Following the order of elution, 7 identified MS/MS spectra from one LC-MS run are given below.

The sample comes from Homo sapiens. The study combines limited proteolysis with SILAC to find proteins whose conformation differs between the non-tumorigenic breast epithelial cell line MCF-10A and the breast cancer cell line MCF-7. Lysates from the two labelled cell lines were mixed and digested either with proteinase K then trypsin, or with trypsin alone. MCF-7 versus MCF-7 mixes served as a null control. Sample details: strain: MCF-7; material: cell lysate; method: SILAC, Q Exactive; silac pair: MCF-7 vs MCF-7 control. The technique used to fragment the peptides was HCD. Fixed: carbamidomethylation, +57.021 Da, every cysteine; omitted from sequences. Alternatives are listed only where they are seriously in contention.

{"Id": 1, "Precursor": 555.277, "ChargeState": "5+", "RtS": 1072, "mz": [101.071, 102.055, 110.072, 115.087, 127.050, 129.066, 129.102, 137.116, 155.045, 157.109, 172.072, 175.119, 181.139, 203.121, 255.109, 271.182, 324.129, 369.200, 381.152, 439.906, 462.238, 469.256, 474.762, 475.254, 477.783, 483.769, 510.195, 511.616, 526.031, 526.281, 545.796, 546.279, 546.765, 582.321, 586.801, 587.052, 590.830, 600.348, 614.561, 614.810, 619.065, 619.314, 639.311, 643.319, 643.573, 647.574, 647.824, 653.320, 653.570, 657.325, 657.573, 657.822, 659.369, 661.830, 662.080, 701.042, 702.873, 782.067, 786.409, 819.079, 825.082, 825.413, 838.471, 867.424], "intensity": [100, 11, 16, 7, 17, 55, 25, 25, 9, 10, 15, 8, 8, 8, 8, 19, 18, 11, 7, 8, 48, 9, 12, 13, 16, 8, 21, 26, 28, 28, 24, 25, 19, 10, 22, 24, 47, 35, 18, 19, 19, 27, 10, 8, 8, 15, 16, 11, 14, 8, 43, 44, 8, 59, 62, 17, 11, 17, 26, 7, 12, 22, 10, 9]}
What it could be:
1. GAGNENEPREADKSHPEQRELRPR	90%
Explained intensity: 31%
Protein: Na(+)/H(+) exchange regulatory cofactor NHE-RF1 (NHERF1, O14745)
Assigned peaks: {"a2": 101.071, "imm. E": 102.055, "imm. H": 110.072, "b2": 129.066, "y1-18": 157.109, "y1": 175.119, "y4^2": 271.182, "y10^3": 439.906, "y7^2": 477.783, "y12^3": 511.616, "y9-17^2": 582.321, "y9^2": 590.830, "y17^3": 701.042, "y11^2": 702.873, "y19^3": 782.067, "y20^3": 825.082, "y20^3 13C": 825.413}

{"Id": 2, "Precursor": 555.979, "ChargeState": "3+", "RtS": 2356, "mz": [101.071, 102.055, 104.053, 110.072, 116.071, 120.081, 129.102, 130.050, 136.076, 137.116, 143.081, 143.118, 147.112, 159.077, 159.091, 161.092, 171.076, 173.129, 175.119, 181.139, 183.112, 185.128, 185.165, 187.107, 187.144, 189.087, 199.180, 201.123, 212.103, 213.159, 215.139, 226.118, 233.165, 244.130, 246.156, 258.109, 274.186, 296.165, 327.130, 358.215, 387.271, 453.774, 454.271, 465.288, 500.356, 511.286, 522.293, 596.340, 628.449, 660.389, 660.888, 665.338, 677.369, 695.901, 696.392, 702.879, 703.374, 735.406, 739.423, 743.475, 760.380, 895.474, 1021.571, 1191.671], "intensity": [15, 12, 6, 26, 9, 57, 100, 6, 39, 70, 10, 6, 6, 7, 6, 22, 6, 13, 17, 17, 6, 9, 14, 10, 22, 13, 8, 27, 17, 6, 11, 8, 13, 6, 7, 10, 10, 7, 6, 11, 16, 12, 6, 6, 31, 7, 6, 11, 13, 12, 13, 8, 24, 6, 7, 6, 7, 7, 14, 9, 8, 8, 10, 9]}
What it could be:
1. TSSAKGIDYDKLIVR	99%
Explained intensity: 32%
Protein: Tryptophan--tRNA ligase, cytoplasmic (WARS1, P23381)
Assigned peaks: {"imm. Y": 136.076, "a2": 161.092, "b2-18": 171.076, "y1": 175.119, "b2": 189.087, "b3-18": 258.109, "y2": 274.186, "y3": 387.271, "y7^2": 453.774, "y4": 500.356, "y8^2": 511.286, "y14^3": 522.293, "y10^2": 596.340, "y5": 628.449, "y11^2": 660.389, "y11^2 13C": 660.888, "y12^2": 695.901, "y13^2": 739.423, "y6": 743.475, "b8": 760.380, "y8": 1021.571, "y10": 1191.671}

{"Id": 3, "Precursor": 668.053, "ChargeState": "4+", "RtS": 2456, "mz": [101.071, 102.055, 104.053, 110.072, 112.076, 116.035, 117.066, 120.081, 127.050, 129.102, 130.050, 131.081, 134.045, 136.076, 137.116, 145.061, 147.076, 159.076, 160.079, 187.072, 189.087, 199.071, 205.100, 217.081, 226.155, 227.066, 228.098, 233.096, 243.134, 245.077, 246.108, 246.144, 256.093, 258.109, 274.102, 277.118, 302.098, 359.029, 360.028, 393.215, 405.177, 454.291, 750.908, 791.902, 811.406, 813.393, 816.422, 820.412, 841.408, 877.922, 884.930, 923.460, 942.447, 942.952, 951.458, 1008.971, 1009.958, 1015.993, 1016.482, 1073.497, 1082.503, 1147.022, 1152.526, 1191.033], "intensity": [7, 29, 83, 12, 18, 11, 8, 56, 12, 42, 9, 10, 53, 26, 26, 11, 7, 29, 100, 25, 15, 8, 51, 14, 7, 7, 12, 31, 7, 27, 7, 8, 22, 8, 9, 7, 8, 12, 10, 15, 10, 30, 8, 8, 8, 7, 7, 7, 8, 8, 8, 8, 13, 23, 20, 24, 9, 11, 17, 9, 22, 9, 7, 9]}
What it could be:
1. MTGSEFDFEEMKRKKNDIYGED	90%
Explained intensity: 60%
Protein: Rab GDP dissociation inhibitor beta (GDI2, P50395)
Assigned peaks: {"imm. E": 102.055, "imm. M": 104.053, "y1-18": 116.035, "int. GS-28": 117.066, "imm. F": 120.081, "int. GS-18": 127.050, "int. TG-28": 131.081, "y1": 134.045, "imm. Y": 136.076, "int. GS": 145.061, "int. TG": 159.076, "int. GE": 187.072, "int. SE-28": 189.087, "int. SE-18": 199.071, "a2": 205.100, "int. SE": 217.081, "int. TGS-18": 228.098, "b2": 233.096, "y2-18": 245.077, "int. TGS": 246.108, "int. GSE-18": 256.093, "int. GSE": 274.102, "int. EF": 277.118, "y3-18": 302.098, "y14^2": 877.922, "y15-18^2": 942.447, "y15-17^2": 942.952, "y15^2": 951.458, "y16^2": 1008.971, "y17-18^2": 1073.497, "y17^2": 1082.503, "y18^2": 1147.022}

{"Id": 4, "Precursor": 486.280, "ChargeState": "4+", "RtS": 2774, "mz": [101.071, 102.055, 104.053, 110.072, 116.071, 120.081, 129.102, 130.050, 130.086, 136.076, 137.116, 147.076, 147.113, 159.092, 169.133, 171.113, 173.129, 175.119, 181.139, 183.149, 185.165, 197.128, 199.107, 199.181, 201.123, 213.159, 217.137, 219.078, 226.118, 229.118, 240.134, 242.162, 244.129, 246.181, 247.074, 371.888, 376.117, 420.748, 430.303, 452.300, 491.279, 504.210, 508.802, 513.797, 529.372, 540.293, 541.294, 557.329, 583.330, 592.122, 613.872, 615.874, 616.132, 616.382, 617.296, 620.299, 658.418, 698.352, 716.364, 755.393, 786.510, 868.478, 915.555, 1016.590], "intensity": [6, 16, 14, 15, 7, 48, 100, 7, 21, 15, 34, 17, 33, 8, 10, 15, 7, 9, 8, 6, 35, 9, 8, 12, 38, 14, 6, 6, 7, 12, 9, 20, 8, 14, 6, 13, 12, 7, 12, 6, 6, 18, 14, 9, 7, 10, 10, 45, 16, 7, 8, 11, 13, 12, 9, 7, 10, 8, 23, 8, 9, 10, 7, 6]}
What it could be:
1. LVKDMELPTEKEVALVK	99%
Explained intensity: 47%
Protein: Microtubule-associated protein 4 (MAP4, P27816)
Assigned peaks: {"imm. E": 102.055, "imm. M": 104.053, "y1-18": 129.102, "y1-17": 130.086, "y1": 147.113, "a2": 185.165, "b2": 213.159, "y2": 246.181, "y10^3": 371.888, "int. DME": 376.117, "y4": 430.303, "int. KDME": 504.210, "y9^2": 508.802, "y5": 529.372, "y10^2": 557.329, "y11^2": 613.872, "y6": 658.418, "b6-18": 698.352, "b6": 716.364, "y7": 786.510, "y8": 915.555, "y9": 1016.590}

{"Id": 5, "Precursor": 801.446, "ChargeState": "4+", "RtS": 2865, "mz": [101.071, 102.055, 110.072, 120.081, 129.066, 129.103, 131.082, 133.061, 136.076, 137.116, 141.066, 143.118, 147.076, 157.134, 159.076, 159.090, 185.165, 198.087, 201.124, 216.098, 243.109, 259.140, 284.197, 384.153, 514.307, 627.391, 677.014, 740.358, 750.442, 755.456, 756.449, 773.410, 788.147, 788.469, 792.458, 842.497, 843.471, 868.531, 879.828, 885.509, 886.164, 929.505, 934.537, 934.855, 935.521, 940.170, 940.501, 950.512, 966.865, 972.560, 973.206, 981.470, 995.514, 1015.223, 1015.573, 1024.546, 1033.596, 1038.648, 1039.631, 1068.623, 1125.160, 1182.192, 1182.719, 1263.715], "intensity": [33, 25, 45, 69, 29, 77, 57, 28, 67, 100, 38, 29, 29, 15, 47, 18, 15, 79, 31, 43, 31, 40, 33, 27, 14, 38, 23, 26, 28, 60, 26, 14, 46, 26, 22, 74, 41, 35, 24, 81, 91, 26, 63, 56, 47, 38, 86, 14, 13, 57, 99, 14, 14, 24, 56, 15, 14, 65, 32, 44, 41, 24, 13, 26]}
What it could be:
1. ASGANFEYIIAEKRGKNNTVGLIQLNRPK at M+1	90%
Explained intensity: 53%
Protein: Enoyl-CoA hydratase, mitochondrial (ECHS1, P30084)
Assigned peaks: {"imm. Q": 101.071, "imm. E": 102.055, "imm. F": 120.081, "int. GA": 129.066, "y1-18": 129.103, "a2": 131.082, "imm. Y": 136.076, "b2-18": 141.066, "b2": 159.076, "b3-18": 198.087, "int. TV": 201.124, "b3": 216.098, "int. GAN": 243.109, "int. GLI": 284.197, "b5-17": 384.153, "y4": 514.307, "y5": 627.391, "y20^3": 750.442, "y6": 755.456, "y21^3": 788.147, "y22^3": 842.497, "y7": 868.531, "y23^3": 885.509, "y24^3": 934.537, "y25^3": 972.560, "y27^3": 1015.223, "y9": 1038.648, "y19^2": 1068.623, "y20^2": 1125.160}

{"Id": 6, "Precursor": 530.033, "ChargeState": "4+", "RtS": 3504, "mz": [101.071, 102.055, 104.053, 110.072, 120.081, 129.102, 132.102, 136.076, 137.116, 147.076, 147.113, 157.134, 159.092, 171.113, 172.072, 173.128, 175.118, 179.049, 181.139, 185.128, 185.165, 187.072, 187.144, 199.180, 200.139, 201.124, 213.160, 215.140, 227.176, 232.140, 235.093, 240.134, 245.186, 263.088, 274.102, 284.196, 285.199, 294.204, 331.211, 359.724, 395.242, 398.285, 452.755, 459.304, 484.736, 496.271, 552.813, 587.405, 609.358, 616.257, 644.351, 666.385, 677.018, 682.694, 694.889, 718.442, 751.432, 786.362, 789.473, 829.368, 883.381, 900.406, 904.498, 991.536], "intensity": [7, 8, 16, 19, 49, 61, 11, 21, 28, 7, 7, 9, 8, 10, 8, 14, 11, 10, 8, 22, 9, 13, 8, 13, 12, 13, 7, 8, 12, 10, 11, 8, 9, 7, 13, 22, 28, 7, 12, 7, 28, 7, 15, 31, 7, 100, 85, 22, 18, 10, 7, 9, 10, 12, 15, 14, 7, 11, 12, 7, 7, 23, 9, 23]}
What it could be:
1. AN[Deamidated]GDKEIGNIISDAMKKVGR	99%
Explained intensity: 59%
Protein: 60 kDa heat shock protein, mitochondrial (HSPD1, P10809)
Assigned peaks: {"imm. E": 102.055, "imm. M": 104.053, "int. IG": 171.113, "int. GN": 172.072, "int. IS-28": 173.128, "y1": 175.118, "b2": 187.072, "int. II-28": 199.180, "int. IS": 201.124, "int. II": 227.176, "y2": 232.140, "int. SDA": 274.102, "y5^2": 294.204, "y3": 331.211, "y6^2": 359.724, "y7^2": 395.242, "y8^2": 452.755, "y4": 459.304, "y9^2": 496.271, "y10^2": 552.813, "y5": 587.405, "y11^2": 609.358, "b6": 616.257, "y18^3": 644.351, "y19^3": 682.694, "y13^2": 694.889, "y6": 718.442, "y14^2": 751.432, "b8": 786.362, "y7": 789.473, "b9-17": 883.381, "b9": 900.406, "y8": 904.498, "y9": 991.536}

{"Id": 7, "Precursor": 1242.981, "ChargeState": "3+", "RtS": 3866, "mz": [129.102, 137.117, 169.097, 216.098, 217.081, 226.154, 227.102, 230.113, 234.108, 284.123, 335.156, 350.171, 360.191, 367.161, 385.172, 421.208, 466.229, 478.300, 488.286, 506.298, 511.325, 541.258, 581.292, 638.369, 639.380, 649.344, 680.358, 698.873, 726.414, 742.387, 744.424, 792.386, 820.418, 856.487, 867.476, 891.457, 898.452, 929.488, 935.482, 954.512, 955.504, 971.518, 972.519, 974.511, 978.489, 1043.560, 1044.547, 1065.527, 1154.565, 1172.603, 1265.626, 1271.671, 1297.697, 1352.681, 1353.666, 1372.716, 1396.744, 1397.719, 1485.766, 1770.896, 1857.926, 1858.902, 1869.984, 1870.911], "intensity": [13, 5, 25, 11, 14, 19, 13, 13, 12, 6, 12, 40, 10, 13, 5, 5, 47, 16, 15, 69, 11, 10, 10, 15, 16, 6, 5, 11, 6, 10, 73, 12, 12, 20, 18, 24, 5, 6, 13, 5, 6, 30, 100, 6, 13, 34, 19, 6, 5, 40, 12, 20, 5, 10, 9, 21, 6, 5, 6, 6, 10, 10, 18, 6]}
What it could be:
1. KYTLPPGVDPTQVSSSLSPEGTLTVEAPMPKLATQS	90%
Explained intensity: 75%
Protein: Heat shock protein beta-1 (HSPB1, P04792)
Assigned peaks: {"int. AP": 169.097, "y2-18": 216.098, "y2-17": 217.081, "int. PK": 226.154, "int. PE": 227.102, "int. TQ": 230.113, "y2": 234.108, "int. PEG": 284.123, "y3": 335.156, "int. PEGT": 385.172, "int. PPGVD": 466.229, "a4": 478.300, "b4-18": 488.286, "b4": 506.298, "int. PKLAT": 511.325, "int. PMPKLA": 638.369, "int. PKLATQ": 639.380, "b12^2": 649.344, "b13^2": 698.873, "y7-18": 726.414, "b14^2": 742.387, "y7": 744.424, "b16-18^2": 820.418, "b8": 856.487, "b18^2": 929.488, "y18^2": 935.482, "b9-17": 954.512, "y9-17": 955.504, "b9": 971.518, "y9": 972.519, "y10": 1043.560, "y11-18": 1154.565, "y11": 1172.603, "y12": 1271.671, "b12": 1297.697, "y13": 1372.716, "b13": 1396.744, "y29^2": 1485.766, "b17": 1770.896, "b18": 1857.926, "y18": 1869.984}